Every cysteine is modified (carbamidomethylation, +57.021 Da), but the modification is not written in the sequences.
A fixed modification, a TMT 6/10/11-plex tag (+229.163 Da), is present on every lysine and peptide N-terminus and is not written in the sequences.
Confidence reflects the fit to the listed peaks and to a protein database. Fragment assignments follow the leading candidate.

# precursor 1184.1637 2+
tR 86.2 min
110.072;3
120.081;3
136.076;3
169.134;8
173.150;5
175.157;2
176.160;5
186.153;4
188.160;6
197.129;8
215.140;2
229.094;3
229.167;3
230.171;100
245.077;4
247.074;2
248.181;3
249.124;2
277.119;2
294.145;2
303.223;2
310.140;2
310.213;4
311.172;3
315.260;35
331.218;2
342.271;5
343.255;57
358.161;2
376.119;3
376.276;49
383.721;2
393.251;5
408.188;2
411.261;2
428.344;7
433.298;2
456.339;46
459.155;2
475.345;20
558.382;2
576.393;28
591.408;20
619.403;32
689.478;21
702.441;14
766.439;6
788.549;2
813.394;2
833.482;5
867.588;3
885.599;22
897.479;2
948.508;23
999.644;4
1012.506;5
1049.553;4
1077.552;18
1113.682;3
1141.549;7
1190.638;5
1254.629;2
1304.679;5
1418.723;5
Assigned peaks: 376.28 y1 +K, 475.35 y2 +V, 576.39 y3 +T, 689.48 y4 +L, 788.55 y5 +V, 885.60 y6 +P, 999.64 y7 +N, 1113.68 y8 +N, 343.26 b1 +I, 456.34 b2 +L, 619.40 b3 +Y, 766.44 b4 +M[Oxidation], 897.48 b5 +M, 1012.51 b6 +D, 1141.55 b7 +E, 1254.63 b8 +I, 558.38 y3-H2O, 867.59 y6-H2O, 702.44 b4-CH4SO, 833.48 b5-CH4SO, 948.51 b6-CH4SO, 1077.55 b7-CH4SO, 1190.64 b8-CH4SO, 1304.68 b9-CH4SO, 1418.72 b10-CH4SO, 315.26 a1, 428.34 a2, 591.41 a3, 169.13 int(PV-CO), 197.13 int(PV), 215.14 int(LT), 229.09 int(NN), 245.08 int(DE), 247.07 int(MD), 310.21 int(PVL), 311.17 int(NPV), 358.16 int(DEI), 376.12 int(MDE), 411.26 int(PVLT), 136.08 Imm-Y, 230.17 intact tag
Peptide: ILYM[Oxidation]MDEINNPVLTVK 0.98
Modified residues: oxidation on M4
Molecular formula: C101[13C]8H181N21[15N]2O30S2
Calculated monoisotopic mass: 2366.2995 Da
Explained intensity: 89%
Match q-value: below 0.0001
Observed mass: 2366.313 Da
Residues the ladder does not order: none

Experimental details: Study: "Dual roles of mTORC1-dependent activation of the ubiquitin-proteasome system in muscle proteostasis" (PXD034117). This one is from Mus musculus. Experimental condition: material: skeletal muscle. Protease: trypsin. These spectra were measured on Q Exactive HF.